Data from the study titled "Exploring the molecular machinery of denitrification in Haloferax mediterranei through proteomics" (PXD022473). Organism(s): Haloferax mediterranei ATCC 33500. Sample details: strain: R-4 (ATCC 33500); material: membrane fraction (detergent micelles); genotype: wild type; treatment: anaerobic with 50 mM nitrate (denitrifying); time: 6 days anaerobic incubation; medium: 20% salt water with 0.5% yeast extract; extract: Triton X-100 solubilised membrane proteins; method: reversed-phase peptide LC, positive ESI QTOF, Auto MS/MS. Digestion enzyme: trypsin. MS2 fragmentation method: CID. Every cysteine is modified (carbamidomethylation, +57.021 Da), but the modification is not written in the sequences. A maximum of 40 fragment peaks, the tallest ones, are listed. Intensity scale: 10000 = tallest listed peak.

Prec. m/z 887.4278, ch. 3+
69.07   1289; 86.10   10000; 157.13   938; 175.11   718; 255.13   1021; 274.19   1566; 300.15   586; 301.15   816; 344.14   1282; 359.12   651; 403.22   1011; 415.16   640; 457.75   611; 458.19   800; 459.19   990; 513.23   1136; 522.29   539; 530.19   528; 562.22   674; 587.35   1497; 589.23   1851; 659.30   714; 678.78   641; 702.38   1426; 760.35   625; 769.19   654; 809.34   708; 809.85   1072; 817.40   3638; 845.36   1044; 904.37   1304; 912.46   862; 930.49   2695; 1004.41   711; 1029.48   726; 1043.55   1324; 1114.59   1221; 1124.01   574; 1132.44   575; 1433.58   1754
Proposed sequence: VDENMPFAVEDADIAILDDALEVR [high]
Intensity explained: 65%
Cleavages seen: 13 of 23
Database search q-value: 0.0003
Neutral mass: 2659.262 Da
Fragment matches:
69.07   1289 <n/a>; 86.10   10000 <imm L/I>; 157.13   938 <n/a>; 175.11   718 <n/a>; 255.13   1021 <n/a>; 274.19   1566 <y2>; 300.15   586 <internal AVE>; 301.15   816 <n/a>; 344.14   1282 <b3>; 359.12   651 <n/a>; 403.22   1011 <y3>; 415.16   640 <n/a>; 457.75   611 <n/a>; 458.19   800 <b4>; 459.19   990 <n/a>; 513.23   1136 <n/a>; 522.29   539 <y9^2>; 530.19   528 <n/a>; 562.22   674 <n/a>; 587.35   1497 <y5>; 589.23   1851 <b5>; 659.30   714 <n/a>; 678.78   641 <n/a>; 702.38   1426 <y6>; 760.35   625 <n/a>; 769.19   654 <n/a>; 809.34   708 <n/a>; 809.85   1072 <n/a>; 817.40   3638 <y7>; 845.36   1044 <n/a>; 904.37   1304 <b8>; 912.46   862 <y8-H2O>; 930.49   2695 <y8>; 1004.41   711 <n/a>; 1029.48   726 <n/a>; 1043.55   1324 <y9>; 1114.59   1221 <y10>; 1124.01   574 <n/a>; 1132.44   575 <n/a>; 1433.58   1754 <b13>